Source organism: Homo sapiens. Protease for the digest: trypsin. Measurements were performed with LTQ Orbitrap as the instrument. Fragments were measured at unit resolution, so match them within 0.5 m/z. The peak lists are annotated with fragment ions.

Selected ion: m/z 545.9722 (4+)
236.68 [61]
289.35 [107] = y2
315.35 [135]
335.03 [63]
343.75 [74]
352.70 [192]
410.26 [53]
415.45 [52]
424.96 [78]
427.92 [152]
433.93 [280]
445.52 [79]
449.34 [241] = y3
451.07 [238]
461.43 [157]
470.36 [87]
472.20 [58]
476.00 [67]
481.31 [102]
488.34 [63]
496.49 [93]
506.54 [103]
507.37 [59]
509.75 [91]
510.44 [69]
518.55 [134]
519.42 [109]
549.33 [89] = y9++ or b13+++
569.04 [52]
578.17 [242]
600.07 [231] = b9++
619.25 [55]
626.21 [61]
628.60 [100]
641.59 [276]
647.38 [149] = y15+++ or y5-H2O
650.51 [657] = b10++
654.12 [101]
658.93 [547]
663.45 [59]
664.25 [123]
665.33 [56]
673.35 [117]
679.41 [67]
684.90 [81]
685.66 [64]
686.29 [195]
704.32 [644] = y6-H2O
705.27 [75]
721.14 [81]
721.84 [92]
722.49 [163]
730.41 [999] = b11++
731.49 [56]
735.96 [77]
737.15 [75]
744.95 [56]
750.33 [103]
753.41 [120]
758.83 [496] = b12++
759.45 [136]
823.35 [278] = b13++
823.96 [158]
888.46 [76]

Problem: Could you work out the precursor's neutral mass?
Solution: 2179.860 Da, calculated as (m/z − 1.00728) × 4.

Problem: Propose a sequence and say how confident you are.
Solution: KLQC(cam)QC(cam)EHNTC(cam)GESC(cam)NR
ID confidence: 90%

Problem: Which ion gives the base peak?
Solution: That peak, m/z 730.41, is b11++: the first 11 residues (KLQCQCEHNTC), charge 2+.

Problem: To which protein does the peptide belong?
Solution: Laminin subunit alpha-1 (LAMA1, P25391), residues 287 to 303.

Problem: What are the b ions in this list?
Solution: b9, b10, b11, b12 and b13.